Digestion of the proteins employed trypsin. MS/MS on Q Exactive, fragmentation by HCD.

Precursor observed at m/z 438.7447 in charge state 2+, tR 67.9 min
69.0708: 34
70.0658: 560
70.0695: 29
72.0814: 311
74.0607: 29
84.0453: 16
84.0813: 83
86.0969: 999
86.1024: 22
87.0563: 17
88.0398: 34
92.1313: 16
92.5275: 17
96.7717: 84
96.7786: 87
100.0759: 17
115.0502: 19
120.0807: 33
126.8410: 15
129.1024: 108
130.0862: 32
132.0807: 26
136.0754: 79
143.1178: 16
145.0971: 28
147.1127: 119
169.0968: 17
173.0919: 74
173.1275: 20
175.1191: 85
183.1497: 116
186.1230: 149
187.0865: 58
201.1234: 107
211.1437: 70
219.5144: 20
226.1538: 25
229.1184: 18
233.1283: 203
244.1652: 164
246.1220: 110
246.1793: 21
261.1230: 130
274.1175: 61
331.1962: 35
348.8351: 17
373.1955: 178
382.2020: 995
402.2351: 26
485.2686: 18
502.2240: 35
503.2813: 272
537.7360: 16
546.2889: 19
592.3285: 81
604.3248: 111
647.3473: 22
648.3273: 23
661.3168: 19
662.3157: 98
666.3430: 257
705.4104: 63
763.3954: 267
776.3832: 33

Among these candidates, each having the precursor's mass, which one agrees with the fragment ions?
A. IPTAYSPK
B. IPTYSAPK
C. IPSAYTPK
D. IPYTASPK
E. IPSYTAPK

Which one? D, IPYTASPK. How many b and y ions match? 8 for A, 7 for B, 6 for C, 10 for D and 6 for E.

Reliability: secure, 99%
Fragment matches:
| m/z | ion |
|---|---|
| 86.0969 | imm. L/I |
| 382.2020 | y7^2+ |
| 70.0658 | imm. P |
| 503.2813 | y5 |
| 763.3954 | y7 |
| 666.3430 | y6 |
| 233.1283 | int(PY-28) |
| 373.1955 | y7-18^2+ |
| 244.1652 | y2 |
| 261.1230 | int(PY) |
| 147.1127 | y1 |
| 183.1497 | a2 |
| 129.1024 | y1-18 |
| 84.0813 | imm. K-17 |
| 136.0754 | imm. Y |
| 173.0919 | int(TA) |
| 211.1437 | b2 |
| 331.1962 | y3 |
| 130.0862 | y1-17 |
| 74.0607 | imm. T |
| 145.0971 | int(TA-28) |
| 402.2351 | y4 |
| 226.1538 | y2-18 |
| 648.3273 | y6-18 |
| 546.2889 | b5 |
| 485.2686 | y5-18 |